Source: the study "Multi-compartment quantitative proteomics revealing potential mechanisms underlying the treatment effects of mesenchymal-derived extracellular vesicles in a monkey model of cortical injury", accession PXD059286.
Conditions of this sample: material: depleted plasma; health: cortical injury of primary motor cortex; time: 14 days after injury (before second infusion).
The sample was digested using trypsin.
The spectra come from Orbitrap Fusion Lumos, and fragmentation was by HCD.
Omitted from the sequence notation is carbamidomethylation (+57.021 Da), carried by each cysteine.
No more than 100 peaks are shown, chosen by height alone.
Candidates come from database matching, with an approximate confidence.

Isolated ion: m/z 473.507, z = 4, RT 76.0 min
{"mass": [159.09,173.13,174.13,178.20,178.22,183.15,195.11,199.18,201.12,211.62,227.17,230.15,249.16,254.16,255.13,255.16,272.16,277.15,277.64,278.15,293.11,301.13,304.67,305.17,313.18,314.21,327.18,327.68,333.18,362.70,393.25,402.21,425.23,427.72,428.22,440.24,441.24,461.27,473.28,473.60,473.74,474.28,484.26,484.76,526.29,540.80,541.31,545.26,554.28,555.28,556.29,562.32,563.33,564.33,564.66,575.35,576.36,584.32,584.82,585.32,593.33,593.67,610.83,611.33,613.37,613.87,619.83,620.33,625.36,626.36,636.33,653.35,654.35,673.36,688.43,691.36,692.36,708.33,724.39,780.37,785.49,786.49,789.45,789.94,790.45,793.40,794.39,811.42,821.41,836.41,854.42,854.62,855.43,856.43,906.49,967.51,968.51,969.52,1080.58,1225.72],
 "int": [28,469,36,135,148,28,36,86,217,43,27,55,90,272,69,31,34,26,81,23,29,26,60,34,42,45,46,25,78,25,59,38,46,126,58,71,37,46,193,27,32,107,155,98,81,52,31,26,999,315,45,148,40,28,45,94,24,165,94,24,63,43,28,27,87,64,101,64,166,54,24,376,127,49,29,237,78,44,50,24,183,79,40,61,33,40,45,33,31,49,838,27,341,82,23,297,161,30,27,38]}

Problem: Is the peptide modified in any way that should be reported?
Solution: No, none to report.

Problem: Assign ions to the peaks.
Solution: y3 = 333.18, y4 = 461.27, y5 = 562.32, y6 = 691.36, y7 = 854.42, y7 2+ = 427.72, y8 = 967.51, y8 2+ = 484.26, y9 2+ = 540.80, y10 2+ = 584.32, y11 2+ = 619.83, b2 = 254.16, b3 = 440.24, b4 = 554.28, b4 2+ = 277.64, b5 = 653.35, b5 2+ = 327.18, b6 = 724.39, b6 2+ = 362.70, b7 = 811.42, y7-H2O = 836.41, y11-H2O 2+ = 610.83, b3-H2O 2+ = 211.62, b5-NH3 = 636.33, b7-H2O = 793.40, b7-NH3 = 794.39, b8-H2O = 906.49, a4 = 526.29, a5 = 625.36, internal SL-CO = 173.13, internal LI-CO = 199.18, internal SL = 201.12, internal LI = 227.17, internal TK = 230.15, internal IY-CO = 249.16, internal ASL = 272.16, internal IY = 277.15, internal YE = 293.11, internal WN = 301.13, internal SLI = 314.21, Imm-W = 159.09, internal SL-CO 13C = 174.13, b2 13C = 255.16, b4 2+ 13C = 278.15, y7 2+ 13C = 428.22, b3 13C = 441.24, y8 2+ 13C = 484.76, b4 13C = 555.28, b4 13C2 = 556.29, y10 2+ 13C = 584.82, y10 2+ 13C2 = 585.32, y11-H2O 2+ 13C = 611.33, y11 2+ 13C = 620.33, a5 13C = 626.36, b5 13C = 654.35, y6 13C = 692.36, y7 13C = 855.43, y7 13C2 = 856.43, y8 13C = 968.51, y8 13C2 = 969.52

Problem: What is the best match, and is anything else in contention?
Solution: {"RPWNVASLIYETKGEK": "99%"}